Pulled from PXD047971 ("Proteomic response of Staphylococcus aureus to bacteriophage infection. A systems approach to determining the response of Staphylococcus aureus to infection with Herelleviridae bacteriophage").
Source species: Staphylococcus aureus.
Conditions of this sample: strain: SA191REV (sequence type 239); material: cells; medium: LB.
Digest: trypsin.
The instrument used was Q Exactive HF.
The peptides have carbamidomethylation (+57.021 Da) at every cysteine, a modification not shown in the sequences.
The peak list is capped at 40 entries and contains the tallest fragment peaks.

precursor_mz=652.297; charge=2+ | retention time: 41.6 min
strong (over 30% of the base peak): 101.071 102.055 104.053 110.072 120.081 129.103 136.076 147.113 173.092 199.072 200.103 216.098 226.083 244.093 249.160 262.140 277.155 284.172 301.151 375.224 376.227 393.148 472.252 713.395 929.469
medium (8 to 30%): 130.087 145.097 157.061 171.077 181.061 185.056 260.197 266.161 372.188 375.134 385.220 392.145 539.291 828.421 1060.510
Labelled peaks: 147.113 [y1] | 284.172 [y2] | 385.220 [y3] | 472.252 [y4] | 713.395 [y6] | 828.421 [y7] | 929.469 [y8] | 1060.510 [y9] | 244.093 [b2] | 375.134 [b3] | 129.103 [y1-H2O] | 130.087 [y1-NH3] | 266.161 [y2-H2O] | 226.083 [b2-H2O] | 216.098 [a2] | 101.071 [immonium Q] | 102.055 [immonium E] | 104.053 [immonium M] | 110.072 [immonium H]
ID: NEMTDLQSTHK, probability 0.90
Modified residues: none
Molecular formula: C52H86N16O21S
Share of listed intensity explained: 53%
Bond coverage: 8 of 10
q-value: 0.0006
Species: Staphylococcus aureus
Precursor neutral mass: 1302.579 Da